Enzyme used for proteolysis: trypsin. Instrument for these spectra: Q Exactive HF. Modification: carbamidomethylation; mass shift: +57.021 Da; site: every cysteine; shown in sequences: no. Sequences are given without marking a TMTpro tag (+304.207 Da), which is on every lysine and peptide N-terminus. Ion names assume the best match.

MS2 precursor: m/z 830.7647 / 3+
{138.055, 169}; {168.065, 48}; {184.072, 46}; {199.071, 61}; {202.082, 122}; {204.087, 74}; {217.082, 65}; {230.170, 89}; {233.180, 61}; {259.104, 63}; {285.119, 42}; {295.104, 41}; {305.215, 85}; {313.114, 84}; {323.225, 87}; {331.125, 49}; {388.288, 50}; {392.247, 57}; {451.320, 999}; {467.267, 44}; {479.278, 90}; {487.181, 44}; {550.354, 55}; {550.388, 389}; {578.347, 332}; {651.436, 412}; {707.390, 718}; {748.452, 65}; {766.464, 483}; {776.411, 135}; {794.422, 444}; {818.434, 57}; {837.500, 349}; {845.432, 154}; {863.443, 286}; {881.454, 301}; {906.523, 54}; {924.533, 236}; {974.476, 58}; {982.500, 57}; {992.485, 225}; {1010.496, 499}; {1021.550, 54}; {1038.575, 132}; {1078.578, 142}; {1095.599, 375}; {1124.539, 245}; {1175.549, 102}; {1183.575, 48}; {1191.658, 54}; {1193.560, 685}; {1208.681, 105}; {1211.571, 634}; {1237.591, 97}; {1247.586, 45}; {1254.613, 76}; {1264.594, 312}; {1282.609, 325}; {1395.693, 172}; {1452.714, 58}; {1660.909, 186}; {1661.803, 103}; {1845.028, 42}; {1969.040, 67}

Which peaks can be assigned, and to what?
y1 at 451.320; y2 at 550.388; y3 at 651.436; y4 at 766.464; y5 at 837.500; y6 at 924.533; y7 at 1038.575; y8 at 1095.599; y9 at 1208.681; b1 at 392.247; b2 at 479.278; b3 at 578.347; b4 at 707.390; b5 at 794.422; b6 at 881.454; b7 at 1010.496; b8 at 1124.539; b9 at 1211.571; b10 at 1282.609; b11 at 1395.693; b12 at 1452.714; y4-H2O at 748.452; y6-H2O at 906.523; y7-NH3 at 1021.550; y8-NH3 at 1078.578; y9-NH3 at 1191.658; b5-H2O at 776.411; b6-H2O at 863.443; b7-H2O at 992.485; b9-H2O at 1193.560; b10-H2O at 1264.594; a3 at 550.354; a7 at 982.500; a9 at 1183.575; a10 at 1254.613; internal NS-H2O at 184.072; internal ES-H2O at 199.071; internal NS at 202.082; internal ES at 217.082; internal GNS at 259.104; internal SEN-H2O at 313.114; internal SEN at 331.125; cleaved tag at 305.215

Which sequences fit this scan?
SSVESSENSALGNSADTVK
Probability correct: 99%
Other contenders: none found